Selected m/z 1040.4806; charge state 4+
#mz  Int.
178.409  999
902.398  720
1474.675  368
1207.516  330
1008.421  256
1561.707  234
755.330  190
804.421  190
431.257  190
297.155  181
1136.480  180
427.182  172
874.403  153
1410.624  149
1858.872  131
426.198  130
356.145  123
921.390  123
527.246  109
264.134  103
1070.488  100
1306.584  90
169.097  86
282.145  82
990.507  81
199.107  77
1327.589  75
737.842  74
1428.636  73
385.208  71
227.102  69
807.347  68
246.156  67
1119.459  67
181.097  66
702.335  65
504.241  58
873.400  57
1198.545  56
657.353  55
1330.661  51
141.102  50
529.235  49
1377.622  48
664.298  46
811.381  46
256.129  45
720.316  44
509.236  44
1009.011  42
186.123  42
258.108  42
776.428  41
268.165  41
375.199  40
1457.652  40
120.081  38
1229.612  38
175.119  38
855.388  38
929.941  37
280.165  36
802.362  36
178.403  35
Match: [+304.2071]-GS[+79.9663]PEFPAQETPTTFPEEAPTVSPAVAQSNSSEEEAR - high
PTMs: a TMTpro tag on the N-terminus and phosphorylation on S2 | Molecular formula: C169[13C]7H270N43[15N]2O69P | Error: +0.4 ppm | Intensity explained: 76% | Cleavages seen: 22 of 35 | Source protein: Protein PRRC2B (PRRC2B, Q5JSZ5) | Location: 574-609 | Neutral mass: 4157.893 Da | Order not shown by the fragments: G1-S2, P3-E4, P6-A7, P11-A18, P19-V21, S31-E32
Assigned peaks:
120.081,F immonium
141.102,internal PA-CO
169.097,internal PA
175.119,y1
181.097,internal TP-H2O
199.107,internal TP
227.102,internal PE
246.156,y2
256.129,internal SPA
258.108,internal QE
268.165,internal PAV
297.155,internal PAQ
356.145,internal PEE
375.199,y3
385.208,internal PTVS
426.198,internal PAQE
427.182,internal PEEA
431.257,b2-H3PO4
504.241,y4
527.246,internal PAQET
529.235,b2
657.353,b4-H3PO4
720.316,y6
737.842,y14(2+)
755.330,b4
804.421,b5-H3PO4
807.347,y7
874.403,a5
902.398,b5
921.390,y8
929.941,y18(2+)
1008.421,y9
1070.488,b7
1119.459,y10-NH3
1136.480,y10
1198.545,b8
1207.516,y11
1229.612,b9-H3PO4
1306.584,y12
1327.589,b9
1330.661,b10-H3PO4
1377.622,y13
1410.624,b10-H2O
1428.636,b10
1457.652,y14-NH3
1474.675,y14
1561.707,y15
1858.872,y18

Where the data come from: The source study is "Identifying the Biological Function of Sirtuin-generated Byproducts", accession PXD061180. The sample comes from Homo sapiens. Sample details: strain: HCT116; material: cell lysate; extract: soluble fraction after 48-58 °C heat gradient; multiplexed treatments: water control, O-acetyl-ADP-ribose, ADP-ribose, nicotinamide, NAD, AMP (1 mM each). The sample was digested using trypsin. The instrument in this experiment was Orbitrap Fusion Lumos; ions were fragmented by HCD.